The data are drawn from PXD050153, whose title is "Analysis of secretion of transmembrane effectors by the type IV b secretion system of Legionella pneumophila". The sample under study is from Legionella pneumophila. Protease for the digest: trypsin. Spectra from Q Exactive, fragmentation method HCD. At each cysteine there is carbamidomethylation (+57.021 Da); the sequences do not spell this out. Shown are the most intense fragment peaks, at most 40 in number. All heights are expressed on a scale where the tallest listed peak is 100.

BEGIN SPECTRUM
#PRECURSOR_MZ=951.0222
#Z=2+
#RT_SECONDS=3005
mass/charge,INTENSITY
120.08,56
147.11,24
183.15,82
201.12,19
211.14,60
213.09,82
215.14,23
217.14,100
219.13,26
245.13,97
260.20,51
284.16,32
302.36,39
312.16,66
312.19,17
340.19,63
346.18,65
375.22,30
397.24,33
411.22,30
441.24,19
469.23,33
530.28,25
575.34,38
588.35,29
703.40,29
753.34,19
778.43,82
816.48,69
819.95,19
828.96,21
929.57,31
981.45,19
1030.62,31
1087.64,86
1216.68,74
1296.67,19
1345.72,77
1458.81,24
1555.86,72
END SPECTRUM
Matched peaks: 147.11 -> y1+, 183.15 -> PL-CO internal, 201.12 -> SL internal, 211.14 -> PL internal, 215.14 -> LT internal, 217.14 -> a2+, 245.13 -> b2+, 260.20 -> y2+, 312.19 -> LTP internal, 340.19 -> PLE internal, 346.18 -> b3+, 375.22 -> y3+, 441.24 -> TPLE internal, 469.23 -> PLEE internal, 575.34 -> y5+, 703.40 -> y6+, 778.43 -> y14++, 816.48 -> y7+, 819.95 -> y15-H2O++, 828.96 -> y15++, 929.57 -> y8+, 1030.62 -> y9+, 1087.64 -> y10+, 1216.68 -> y11+, 1345.72 -> y12+, 1458.81 -> y13+, 1555.86 -> y14+
ID: MLTPLEEGTILQSLDLK - secure
Explained intensity: 74%
Backbone bonds with an ion: 14 of 16
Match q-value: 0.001
Neutral mass: 1900.030 Da
Order not shown by the fragments: M1-L2, S13-L14